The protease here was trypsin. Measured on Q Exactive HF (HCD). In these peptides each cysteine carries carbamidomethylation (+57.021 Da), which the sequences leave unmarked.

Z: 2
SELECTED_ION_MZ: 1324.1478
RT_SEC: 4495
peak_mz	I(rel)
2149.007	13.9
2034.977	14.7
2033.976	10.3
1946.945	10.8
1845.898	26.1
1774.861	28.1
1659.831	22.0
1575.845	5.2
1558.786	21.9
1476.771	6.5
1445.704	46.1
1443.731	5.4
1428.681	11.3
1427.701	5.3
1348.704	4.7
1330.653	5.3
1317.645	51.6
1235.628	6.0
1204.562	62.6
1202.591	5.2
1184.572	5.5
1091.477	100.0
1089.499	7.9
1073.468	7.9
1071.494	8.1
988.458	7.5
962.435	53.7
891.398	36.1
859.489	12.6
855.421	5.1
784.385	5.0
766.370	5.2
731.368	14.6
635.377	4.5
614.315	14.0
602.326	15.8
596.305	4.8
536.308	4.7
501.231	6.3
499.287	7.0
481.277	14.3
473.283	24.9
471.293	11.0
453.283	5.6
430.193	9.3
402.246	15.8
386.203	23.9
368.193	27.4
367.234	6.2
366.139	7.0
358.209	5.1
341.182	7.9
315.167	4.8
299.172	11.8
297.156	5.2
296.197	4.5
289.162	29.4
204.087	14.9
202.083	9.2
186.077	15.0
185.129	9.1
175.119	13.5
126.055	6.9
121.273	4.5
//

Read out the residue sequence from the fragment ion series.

Converting the precursor at m/z 1324.1478 (2+) to neutral mass gives 2646.281 Da.

For the y series, read from the C-terminus and start from water plus a proton (19.018):
y1 175.119: +156.101 = R
y2 289.162: +114.043 = N
y3 402.246: +113.084 = L/I
y4 473.283: +71.037 = A
y5 602.326: +129.043 = E
y6 731.368: +129.042 = E
y7 891.398: +160.030 = C(+57.02)
y8 962.435: +71.037 = A
y9 1091.477: +129.042 = E
y10 1204.562: +113.085 = L/I
y11 1317.645: +113.083 = L/I
y12 1445.704: +128.059 = Q
y13 1558.786: +113.082 = L/I
y14 1659.831: +101.045 = T
y15 1774.861: +115.030 = D
y16 1845.898: +71.037 = A
y17 1946.945: +101.047 = T
y18 2033.976: +87.031 = S
y19 2149.007: +115.031 = D
How far from the last y ion to MH+? 498.28 = a gap of unknown composition

The b ions, taken from the N-terminus, build up from a proton (1.007):
b2 185.129: +184.122 = a gap (could be A + L/I, in either order)
b3 299.172: +114.043 = N
b4 386.203: +87.031 = S
b5 499.287: +113.084 = L/I
b6 614.315: +115.028 = D
b? 988.458: +374.143 = a gap of unknown composition
b? 1089.499: +101.041 = T
b? 1202.591: +113.092 = L/I
b? 1330.653: +128.062 = Q
b? 1443.731: +113.078 = L/I

From these steps alone: [184.122 Da]NSLDSTADTLQLLEACEEALNR. Leu and Ile weigh the same, so both are written L.

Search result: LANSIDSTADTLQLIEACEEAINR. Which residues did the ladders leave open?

The gap of 184.122 is LA, calculated 184.121.
Calculated mass 2646.281 Da; observed 2646.281 Da.

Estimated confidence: very strong
Peak assignments: 175.119 is y1, 289.162 is y2, 402.246 is y3, 473.283 is y4, 602.326 is y5, 731.368 is y6, 891.398 is y7, 962.435 is y8, 1091.477 is y9, 1204.562 is y10, 1317.645 is y11, 1445.704 is y12, 1558.786 is y13, 1659.831 is y14, 1774.861 is y15, 1845.898 is y16, 1946.945 is y17, 2033.976 is y18, 2149.007 is y19, 185.129 is b2, 299.172 is b3, 386.203 is b4, 499.287 is b5, 614.315 is b6, 988.458 is b10, 1089.499 is b11, 1202.591 is b12, 1330.653 is b13, 1443.731 is b14, 1073.468 is y9-H2O, 1427.701 is y12-H2O, 1428.681 is y12-NH3, 368.193 is b4-H2O, 481.277 is b5-H2O, 596.305 is b6-H2O, 784.385 is b8-H2O, 855.421 is b9-H2O, 1071.494 is b11-H2O, 1184.572 is b12-H2O, 358.209 is a4, 471.293 is a5, 202.083 is internal-NS, 297.156 is internal-NSI-H2O, 315.167 is internal-NSI, 430.193 is internal-NSID, 2034.977 is y18 isotope